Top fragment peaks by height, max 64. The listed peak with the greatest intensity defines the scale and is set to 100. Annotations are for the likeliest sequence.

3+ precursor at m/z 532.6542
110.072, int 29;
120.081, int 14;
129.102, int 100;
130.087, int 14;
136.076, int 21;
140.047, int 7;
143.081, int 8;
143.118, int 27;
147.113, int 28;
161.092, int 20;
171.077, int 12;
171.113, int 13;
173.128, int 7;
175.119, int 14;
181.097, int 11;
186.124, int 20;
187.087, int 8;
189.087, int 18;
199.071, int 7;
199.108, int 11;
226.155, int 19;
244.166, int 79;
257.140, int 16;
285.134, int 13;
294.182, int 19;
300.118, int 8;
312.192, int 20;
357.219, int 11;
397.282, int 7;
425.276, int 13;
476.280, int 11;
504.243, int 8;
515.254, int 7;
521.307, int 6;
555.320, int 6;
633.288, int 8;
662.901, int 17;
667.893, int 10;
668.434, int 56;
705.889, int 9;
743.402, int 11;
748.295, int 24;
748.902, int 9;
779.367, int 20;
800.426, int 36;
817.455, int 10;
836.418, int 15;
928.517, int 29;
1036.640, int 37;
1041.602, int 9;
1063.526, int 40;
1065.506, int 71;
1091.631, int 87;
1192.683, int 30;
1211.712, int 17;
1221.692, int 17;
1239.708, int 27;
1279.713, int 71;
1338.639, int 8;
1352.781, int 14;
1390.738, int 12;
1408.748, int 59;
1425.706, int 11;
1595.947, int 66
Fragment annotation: [(129.102, "y1-H2O"), (130.087, "y1-NH3"), (147.113, "y1"), (173.128, "a2"), (226.155, "y2-H2O"), (244.166, "y2"), (294.182, "int. PTI-H2O"), (312.192, "int. PTI"), (357.219, "b3"), (425.276, "int. PTII"), (555.320, "b5"), (667.893, "b13-H2O++"), (668.434, "y6"), (743.402, "b7"), (800.426, "b8"), (928.517, "b9"), (1211.712, "a12"), (1221.692, "b12-H2O"), (1239.708, "b12"), (1352.781, "b13"), (1595.947, "prec")]
Matches:
1. LSRPTSTGKPTIIPK: near certain
Molecular formula: C71H126N20O21; Precursor mass error: +0.1 ppm; Observed mass: 1594.941 Da

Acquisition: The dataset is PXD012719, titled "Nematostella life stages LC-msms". Origin (species): Nematostella vectensis. Proteins were digested with trypsin. The instrument used was Q Exactive. Fragments with a clear isotope pattern were recalculated as singly charged ions.